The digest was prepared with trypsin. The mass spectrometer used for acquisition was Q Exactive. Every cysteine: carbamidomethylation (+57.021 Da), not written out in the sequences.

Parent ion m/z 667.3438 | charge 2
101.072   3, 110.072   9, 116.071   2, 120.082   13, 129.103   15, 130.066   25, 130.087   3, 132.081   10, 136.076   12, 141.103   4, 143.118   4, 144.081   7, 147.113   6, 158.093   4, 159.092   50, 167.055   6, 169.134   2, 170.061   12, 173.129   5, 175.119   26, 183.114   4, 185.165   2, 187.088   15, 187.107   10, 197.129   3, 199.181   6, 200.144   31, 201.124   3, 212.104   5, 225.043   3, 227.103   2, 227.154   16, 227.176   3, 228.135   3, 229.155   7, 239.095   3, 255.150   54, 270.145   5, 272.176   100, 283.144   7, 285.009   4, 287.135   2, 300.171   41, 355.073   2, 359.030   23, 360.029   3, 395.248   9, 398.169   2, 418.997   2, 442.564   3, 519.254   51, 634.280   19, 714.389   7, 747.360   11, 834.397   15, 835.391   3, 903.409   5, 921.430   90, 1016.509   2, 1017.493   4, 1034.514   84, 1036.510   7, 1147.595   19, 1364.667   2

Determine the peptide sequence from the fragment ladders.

The precursor has m/z 667.3438 and charge 2+, which gives a neutral mass of 1332.673 Da.

The y ions, taken from the C-terminus, build up from water plus a proton (19.018):
y1 175.119: +156.101 = R
y? 519.254: +344.135 = residues left unassigned
y? 634.280: +115.026 = D
y? 747.360: +113.080 = L/I
y? 834.397: +87.037 = S
y? 921.430: +87.033 = S
y? 1034.514: +113.084 = L/I
y? 1147.595: +113.081 = L/I
Last y -> MH+ (whole peptide): 186.09 = W

Partial sequence: WLLSSLD[gap 344.135]R. L = Leu or Ile.

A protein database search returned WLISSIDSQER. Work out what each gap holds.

344.135 Da is SQE, whose residues add up to 344.133.
The peptide's calculated mass is 1332.667 Da.

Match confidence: 99%
Peaks accounted for: 272.176: a2 | 921.430: y8 | 1034.514: y9 | 519.254: y4 | 159.092: imm(W) | 300.171: b2 | 175.119: y1 | 634.280: y5 | 1147.595: y10 | 834.397: y7 | 747.360: y6 | 395.248: b3-18 | 199.181: int LI-28 | 173.129: int IS-28 | 158.093: y1-17 | 183.114: int IS-18 | 1017.493: y9-17 | 101.072: imm(Q) | 227.176: int LI | 201.124: int IS | 1016.509: y9-18 | 287.135: y2-17